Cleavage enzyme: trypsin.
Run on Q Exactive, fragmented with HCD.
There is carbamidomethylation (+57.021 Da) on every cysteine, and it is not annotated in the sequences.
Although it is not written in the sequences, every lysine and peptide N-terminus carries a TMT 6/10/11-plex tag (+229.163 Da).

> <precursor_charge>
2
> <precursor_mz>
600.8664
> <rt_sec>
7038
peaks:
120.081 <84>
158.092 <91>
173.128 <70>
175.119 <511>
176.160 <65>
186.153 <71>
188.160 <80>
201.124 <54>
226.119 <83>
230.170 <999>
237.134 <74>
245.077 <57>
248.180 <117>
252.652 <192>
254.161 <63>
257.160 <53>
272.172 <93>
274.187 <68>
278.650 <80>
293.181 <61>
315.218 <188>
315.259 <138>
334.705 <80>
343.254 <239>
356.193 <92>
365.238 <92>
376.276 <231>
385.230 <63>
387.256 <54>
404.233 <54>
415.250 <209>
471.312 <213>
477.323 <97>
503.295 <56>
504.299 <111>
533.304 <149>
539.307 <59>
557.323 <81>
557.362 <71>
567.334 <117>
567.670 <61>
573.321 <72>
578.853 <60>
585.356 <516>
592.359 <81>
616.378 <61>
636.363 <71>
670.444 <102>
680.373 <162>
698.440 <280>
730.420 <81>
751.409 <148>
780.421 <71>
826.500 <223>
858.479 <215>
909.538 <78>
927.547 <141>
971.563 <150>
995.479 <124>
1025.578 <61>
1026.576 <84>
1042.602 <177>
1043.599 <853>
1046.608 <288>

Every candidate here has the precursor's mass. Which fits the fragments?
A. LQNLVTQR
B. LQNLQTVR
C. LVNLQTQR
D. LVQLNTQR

Option B: LQNLQTVR. Matched ions (b and y): 9 for A, 12 for B, 3 for C and 3 for D.

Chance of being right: 99%
Annotated peaks: y1+ at 175.119, y2+ at 274.187, y4+ at 503.295, y5+ at 616.378, y6+ at 730.420, y7+ at 858.479, b1+ at 343.254, b2+ at 471.312, b3+ at 585.356, b4+ at 698.440, b5+ at 826.500, b6+ at 927.547, y1-NH3+ at 158.092, y2-NH3+ at 257.160, b6-H2O+ at 909.538, a1+ at 315.259, a3+ at 557.362, a4+ at 670.444, p-NH3++ at 592.359, int QNL at 356.193, intact tag at 230.170